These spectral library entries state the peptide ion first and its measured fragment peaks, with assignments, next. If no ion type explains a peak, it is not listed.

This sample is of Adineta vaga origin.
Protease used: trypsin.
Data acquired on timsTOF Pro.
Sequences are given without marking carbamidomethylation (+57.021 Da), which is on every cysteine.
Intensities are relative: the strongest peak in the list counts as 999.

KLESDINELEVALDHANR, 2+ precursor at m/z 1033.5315
371.233;243 [b3] / 440.251;205 [b4-H2O] / 497.261;761 [y4] / 573.289;428 [b5] / 612.289;485 [y5] / 686.370;167 [b6] / 725.362;191 [y6] / 796.409;523 [y7]
895.474;137 [y8] / 929.460;355 [b8] / 1024.520;586 [y9] / 1025.023;999 [precursor-NH3++] / 1025.497;166 [b9-NH3] / 1042.534;131 [b9] / 1137.597;160 [y10] / 1171.601;125 [b10]
1380.701;131 [y12]
Est. probability: 99%

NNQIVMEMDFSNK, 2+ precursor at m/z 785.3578
229.094;161 [b2] / 339.142;84 [b3-H2O] / 340.126;325 [b3-NH3] / 348.191;178 [y3] / 357.152;999 [b3] / 453.213;235 [b4-NH3] / 470.239;682 [b4] / 495.260;156 [y4]
552.285;355 [b5-NH3] / 569.304;384 [b5] / 610.283;279 [y5] / 662.305;120 [y11-H2O++] / 662.811;149 [y11-NH3++] / 683.319;69 [b6-NH3] / 700.340;90 [b6] / 741.324;342 [y6]
776.351;69 [precursor-H2O++] / 776.845;177 [precursor-NH3++] / 870.369;481 [y7] / 1001.406;999 [y8] / 1100.479;985 [y9] / 1213.558;348 [y10]
Est. probability: 99%

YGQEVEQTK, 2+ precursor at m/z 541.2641
349.152;140 [b3] / 358.204;121 [y3-H2O] / 359.189;141 [y3-NH3] / 422.216;294 [y7-H2O++] / 422.707;69 [y7-NH3++] / 478.194;126 [b4] / 487.257;146 [y4-H2O] / 505.260;417 [y4]
577.265;67 [b5] / 604.332;635 [y5] / 715.358;93 [y6-H2O] / 733.373;826 [y6] / 844.406;263 [y7-NH3] / 861.428;236 [y7] / 901.427;310 [y8-NH3] / 918.452;999 [y8]
Est. probability: 99%

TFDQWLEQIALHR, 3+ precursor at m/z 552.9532
424.744;105 [y7-H2O++] / 425.265;237 [y3] / 481.775;101 [y8-NH3++] / 496.300;999 [y4] / 574.816;129 [y9-NH3++] / 583.330;226 [y9++] / 609.385;433 [y5] / 660.276;156 [b5-H2O]
678.288;166 [b5] / 720.418;113 [y6-NH3] / 737.443;517 [y6] / 848.479;185 [y7-H2O] / 849.460;221 [y7-NH3] / 866.491;316 [y7] / 867.488;333 [y7 isotope] / 1165.647;197 [y9]
Est. probability: 99%

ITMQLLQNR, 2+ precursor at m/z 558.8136
289.163;74 [y2] / 361.152;58 [internal-TMQ] / 373.192;83 [internal-MQL] / 417.221;313 [y3] / 474.241;78 [b4] / 530.305;678 [y4] / 587.323;84 [b5] / 626.360;50 [y5-NH3]
643.389;918 [y5] / 754.422;462 [y6-NH3] / 771.448;865 [y6] / 885.459;123 [y7-NH3] / 902.488;999 [y7] / 986.504;86 [y8-NH3] / 1003.533;509 [y8]
Est. probability: 99%